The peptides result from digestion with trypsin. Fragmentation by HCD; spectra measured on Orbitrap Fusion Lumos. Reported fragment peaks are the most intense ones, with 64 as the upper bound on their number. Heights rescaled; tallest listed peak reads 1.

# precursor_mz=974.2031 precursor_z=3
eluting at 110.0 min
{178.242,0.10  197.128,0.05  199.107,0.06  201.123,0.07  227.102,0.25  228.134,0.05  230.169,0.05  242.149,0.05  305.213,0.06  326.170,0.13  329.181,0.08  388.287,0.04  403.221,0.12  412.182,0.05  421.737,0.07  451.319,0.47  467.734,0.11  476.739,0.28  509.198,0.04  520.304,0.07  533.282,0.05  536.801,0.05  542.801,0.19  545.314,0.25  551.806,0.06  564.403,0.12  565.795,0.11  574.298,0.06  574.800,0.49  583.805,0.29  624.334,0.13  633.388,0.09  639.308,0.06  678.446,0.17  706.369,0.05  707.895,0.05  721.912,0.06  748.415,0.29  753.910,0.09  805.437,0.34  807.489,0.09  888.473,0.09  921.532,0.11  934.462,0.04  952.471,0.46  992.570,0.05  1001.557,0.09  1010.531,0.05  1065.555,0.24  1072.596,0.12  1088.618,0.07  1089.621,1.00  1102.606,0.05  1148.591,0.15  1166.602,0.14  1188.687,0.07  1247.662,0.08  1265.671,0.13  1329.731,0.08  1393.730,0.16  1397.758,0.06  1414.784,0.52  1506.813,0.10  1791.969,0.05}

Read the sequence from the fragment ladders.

Precursor m/z 974.2031 at 3+ works out to 2919.587 Da neutral mass.

y series, C-terminal residue first, counted from water plus a proton (19.018):
y1 451.319: +432.301 = K(+304.21)
y2 564.403: +113.084 = L/I
y3 678.446: +114.043 = N
y4 807.489: +129.043 = E
y5 921.532: +114.043 = N
y6 992.570: +71.038 = A
y7 1089.621: +97.051 = P
y8 1188.687: +99.066 = V
y10 1414.784: +226.097 = a gap that fits E + P (order open)
Gap from the last y ion to MH+: 1505.81 = a gap that this step does not resolve

b ladder (N-terminus first), start = proton (1.007):
b2 520.304: +519.297 = a gap that fits N + T, or Q + S, after taking off the terminal +304.21 (order open)
b3 633.388: +113.084 = L/I
b4 748.415: +115.027 = D
b5 805.437: +57.022 = G
b6 952.471: +147.034 = M(+15.99)
b7 1065.555: +113.084 = L/I
b8 1166.602: +101.047 = T
b9 1265.671: +99.069 = V
b10 1393.730: +128.059 = Q
b11 1506.813: +113.083 = L/I

That gives [519.297 Da]LDGM(ox)LTVQL[226.097 Da]VPANENLK(tmtpro); these steps do not settle the rest. Any L could be I.

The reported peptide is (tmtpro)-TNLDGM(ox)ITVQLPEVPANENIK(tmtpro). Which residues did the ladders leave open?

(tmtpro)-TN weighs 519.298, for the gap of 519.297.
PE weighs 226.095, for the gap of 226.097.
Calculated mass 2919.587 Da; observed 2919.587 Da.

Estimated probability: 0.99
Labelled peaks:
451.32: y1
564.40: y2
678.45: y3
807.49: y4
921.53: y5
992.57: y6
1089.62: y7
545.31: y7^2+
1188.69: y8
1414.78: y10
707.90: y10^2+
520.30: b2
633.39: b3
748.42: b4
805.44: b5
952.47: b6
1065.56: b7
1166.60: b8
1265.67: b9
1393.73: b10
1506.81: b11
1072.60: y7-NH3
536.80: y7-NH3^2+
1397.76: y10-NH3
888.47: b6-CH4SO
934.46: b6-H2O
1001.56: b7-CH4SO
1102.61: b8-CH4SO
1148.59: b8-H2O
1247.66: b9-H2O
1329.73: b10-CH4SO
197.13: internal VP
199.11: internal PE-CO
201.12: internal TV
227.10: internal PE
228.13: internal NL
242.15: internal QL
326.17: internal PEV
329.18: internal TVQ
412.18: internal PANE
639.31: internal PANENI
305.21: cleaved tag